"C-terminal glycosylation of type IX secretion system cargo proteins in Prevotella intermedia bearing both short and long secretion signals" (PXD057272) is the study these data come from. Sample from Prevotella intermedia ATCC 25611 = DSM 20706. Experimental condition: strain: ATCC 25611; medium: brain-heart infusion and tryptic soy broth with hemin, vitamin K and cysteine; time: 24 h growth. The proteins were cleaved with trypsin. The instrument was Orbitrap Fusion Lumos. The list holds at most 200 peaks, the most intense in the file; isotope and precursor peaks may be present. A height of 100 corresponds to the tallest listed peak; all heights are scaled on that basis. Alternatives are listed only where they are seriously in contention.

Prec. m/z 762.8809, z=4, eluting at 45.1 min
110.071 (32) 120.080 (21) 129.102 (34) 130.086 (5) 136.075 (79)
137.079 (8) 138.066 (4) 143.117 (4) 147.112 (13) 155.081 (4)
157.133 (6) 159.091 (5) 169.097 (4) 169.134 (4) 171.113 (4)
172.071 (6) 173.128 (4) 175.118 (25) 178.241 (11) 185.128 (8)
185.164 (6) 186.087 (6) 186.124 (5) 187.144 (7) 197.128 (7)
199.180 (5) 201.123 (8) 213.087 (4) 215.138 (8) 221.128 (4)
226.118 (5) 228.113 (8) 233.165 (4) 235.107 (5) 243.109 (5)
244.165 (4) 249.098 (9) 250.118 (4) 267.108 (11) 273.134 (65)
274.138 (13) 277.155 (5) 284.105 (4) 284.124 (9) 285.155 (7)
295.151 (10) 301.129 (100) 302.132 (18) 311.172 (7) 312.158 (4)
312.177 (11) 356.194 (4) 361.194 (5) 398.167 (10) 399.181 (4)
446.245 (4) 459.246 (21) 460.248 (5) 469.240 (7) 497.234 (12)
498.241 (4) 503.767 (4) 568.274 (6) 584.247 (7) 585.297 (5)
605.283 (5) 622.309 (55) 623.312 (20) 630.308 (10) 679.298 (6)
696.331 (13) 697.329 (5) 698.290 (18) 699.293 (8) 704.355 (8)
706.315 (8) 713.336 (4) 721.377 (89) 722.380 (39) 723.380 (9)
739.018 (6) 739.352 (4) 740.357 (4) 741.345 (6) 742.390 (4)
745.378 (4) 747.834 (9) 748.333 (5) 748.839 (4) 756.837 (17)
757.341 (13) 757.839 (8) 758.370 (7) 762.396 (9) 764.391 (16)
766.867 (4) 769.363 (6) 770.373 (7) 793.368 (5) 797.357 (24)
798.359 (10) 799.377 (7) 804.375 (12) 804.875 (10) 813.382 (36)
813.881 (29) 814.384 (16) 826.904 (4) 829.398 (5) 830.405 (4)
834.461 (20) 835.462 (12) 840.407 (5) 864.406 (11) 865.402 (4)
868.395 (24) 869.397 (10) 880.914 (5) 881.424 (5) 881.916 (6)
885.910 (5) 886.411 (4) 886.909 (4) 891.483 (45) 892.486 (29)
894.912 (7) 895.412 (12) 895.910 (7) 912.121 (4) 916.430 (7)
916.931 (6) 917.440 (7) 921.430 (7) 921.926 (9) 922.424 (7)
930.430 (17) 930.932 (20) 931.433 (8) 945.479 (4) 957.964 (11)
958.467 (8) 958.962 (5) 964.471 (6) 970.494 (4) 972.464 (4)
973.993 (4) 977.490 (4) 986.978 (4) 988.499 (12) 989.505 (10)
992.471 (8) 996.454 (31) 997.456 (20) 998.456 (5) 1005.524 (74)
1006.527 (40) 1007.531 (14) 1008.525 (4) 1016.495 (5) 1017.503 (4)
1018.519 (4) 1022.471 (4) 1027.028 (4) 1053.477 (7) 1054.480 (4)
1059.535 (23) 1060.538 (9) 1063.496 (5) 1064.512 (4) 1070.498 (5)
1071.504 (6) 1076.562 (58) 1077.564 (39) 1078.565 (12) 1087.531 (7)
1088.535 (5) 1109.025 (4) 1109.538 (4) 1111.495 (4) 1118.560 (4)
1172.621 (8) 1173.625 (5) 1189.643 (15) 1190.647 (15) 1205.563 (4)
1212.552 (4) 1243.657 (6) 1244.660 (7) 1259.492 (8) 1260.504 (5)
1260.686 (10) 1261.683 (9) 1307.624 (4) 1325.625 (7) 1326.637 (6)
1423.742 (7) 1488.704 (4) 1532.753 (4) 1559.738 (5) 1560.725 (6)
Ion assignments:
110.071 → H immonium
120.080 → F immonium
136.075 → Y immonium
137.079 → Y immonium M+1
143.117 → VA-CO internal
155.081 → PG internal
157.133 → AL-CO internal
171.113 → VA internal
172.071 → NG internal
175.118 → y1
185.128 → AL internal
186.087 → QG internal
186.124 → GK internal
187.144 → TL-CO internal
197.128 → TL-H2O internal
215.138 → TL internal
235.107 → YA internal
243.109 → ANG internal
273.134 → a2
274.138 → a2 M+1
277.155 → LY internal
284.124 → PGE internal
285.155 → NVA internal
295.151 → y2-NH3
301.129 → b2
302.132 → b2 M+1
312.177 → y2
356.194 → VAQG internal
361.194 → y5++
398.167 → PGEN internal
399.181 → b7++
446.245 → y7++
459.246 → y3
460.248 → y3 M+1
497.234 → PGENV internal
498.241 → PGENV internal M+1
568.274 → PGENVA internal
584.247 → b5
605.283 → y4-NH3
622.309 → y4
623.312 → y4 M+1
698.290 → b6
699.293 → b6 M+1
704.355 → y5-NH3
706.315 → b13++
721.377 → y5
722.380 → y5 M+1
723.380 → y5 M+2
739.018 → b21+++
739.352 → b21+++ M+1
747.834 → b14-H2O++
748.333 → b14-H2O++ M+1
748.839 → b14-H2O++ M+2
756.837 → b14++
757.341 → b14++ M+1
757.839 → b14++ M+2
758.370 → parent-H2O++++
769.363 → a7
797.357 → b7
798.359 → b7 M+1
804.375 → b15-H2O++
804.875 → b15-H2O++ M+1
813.382 → b15++
813.881 → b15++ M+1
814.384 → b15++ M+2
834.461 → y6
835.462 → y6 M+1
868.395 → b8
869.397 → b8 M+1
885.910 → b16-H2O++
886.411 → b16-H2O++ M+1
886.909 → b16-H2O++ M+2
891.483 → y7
892.486 → y7 M+1
894.912 → b16++
895.412 → b16++ M+1
895.910 → b16++ M+2
921.430 → b17-H2O++
921.926 → b17-NH3++
922.424 → b17-NH3++ M+1
930.430 → b17++
930.932 → b17++ M+1
931.433 → b17++ M+2
986.978 → b18++
988.499 → y8-NH3
989.505 → y8-NH3 M+1
996.454 → b9
997.456 → b9 M+1
998.456 → b9 M+2
1005.524 → y8
1006.527 → y8 M+1
1007.531 → y8 M+2
1008.525 → y8 M+3
1018.519 → y18-NH3++
1027.028 → y18++
1053.477 → b10
1054.480 → b10 M+1
1059.535 → y9-NH3
1060.538 → y9-NH3 M+1
1070.498 → b20-H2O++
1076.562 → y9
1077.564 → y9 M+1
1078.565 → y9 M+2
1172.621 → y10-NH3
1173.625 → y10-NH3 M+1
1189.643 → y10
1190.647 → y10 M+1
1243.657 → y11-NH3
1244.660 → y11-NH3 M+1
1260.686 → y11
1261.683 → y11 M+1
1423.742 → y12
Rank 1: HYPGENVAQGKDDTLYALANGIVYFHR, 99%
Precursor mass error: +1.8 ppm | Bond coverage: 21 of 26 | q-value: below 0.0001 | Source protein: Large ribosomal subunit protein bL27 (rpmA, A0A0H5B463) | Protein positions: 45-71 | Order taken from the database: H1-Y2, P3-E5, K11-D13